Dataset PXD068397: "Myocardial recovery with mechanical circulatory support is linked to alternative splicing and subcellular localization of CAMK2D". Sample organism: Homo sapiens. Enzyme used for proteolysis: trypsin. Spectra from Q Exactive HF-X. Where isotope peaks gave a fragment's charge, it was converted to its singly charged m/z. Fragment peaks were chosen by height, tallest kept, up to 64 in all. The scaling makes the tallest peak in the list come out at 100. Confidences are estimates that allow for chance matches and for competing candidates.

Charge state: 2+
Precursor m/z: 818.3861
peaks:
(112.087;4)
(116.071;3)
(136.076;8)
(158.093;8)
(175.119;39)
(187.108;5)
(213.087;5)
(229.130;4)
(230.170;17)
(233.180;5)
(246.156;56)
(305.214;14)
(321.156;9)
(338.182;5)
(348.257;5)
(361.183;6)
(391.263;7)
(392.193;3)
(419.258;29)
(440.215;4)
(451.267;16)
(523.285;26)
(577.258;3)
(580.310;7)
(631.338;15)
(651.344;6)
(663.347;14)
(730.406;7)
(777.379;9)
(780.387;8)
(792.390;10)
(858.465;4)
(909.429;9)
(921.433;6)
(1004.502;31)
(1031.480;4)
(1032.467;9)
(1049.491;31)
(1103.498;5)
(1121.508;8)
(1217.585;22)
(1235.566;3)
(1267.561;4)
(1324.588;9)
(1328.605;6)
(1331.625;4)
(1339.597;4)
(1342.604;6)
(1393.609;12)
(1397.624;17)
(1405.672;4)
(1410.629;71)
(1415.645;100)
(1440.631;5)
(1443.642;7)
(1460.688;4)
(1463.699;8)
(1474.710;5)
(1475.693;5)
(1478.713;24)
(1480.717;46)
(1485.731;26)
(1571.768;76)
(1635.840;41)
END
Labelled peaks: 175.119 -> y1 +R, 338.182 -> y2 +Y, 451.267 -> y3 +L, 580.310 -> y4 +E, 523.285 -> b1 +[TMTpro]-W[Dioxidation], 651.344 -> b2 +Q, 780.387 -> b3 +E, 909.429 -> b4 +E, 158.093 -> y1-NH3, 321.156 -> y2-NH3, 663.347 -> y5-CH4SO, 792.390 -> y6-CH4SO, 921.433 -> y7-CH4SO, 1049.491 -> y8-CH4SO, 1121.508 -> b6-CH4SO, 1443.642 -> b8-H2O, 112.087 -> imm. R-NH3, 136.076 -> imm. Y, 305.214 -> intact tag
Peptide matches:
* [TMTpro]-W[Dioxidation]QEEM[Oxidation]ELYR, 0.90
Monoisotopic mass: 1634.7571 Da | Mass error: +0.3 ppm | Bonds covered: 8 of 8 | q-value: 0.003 | Protein: Apolipoprotein A-I (APOA1, P02647)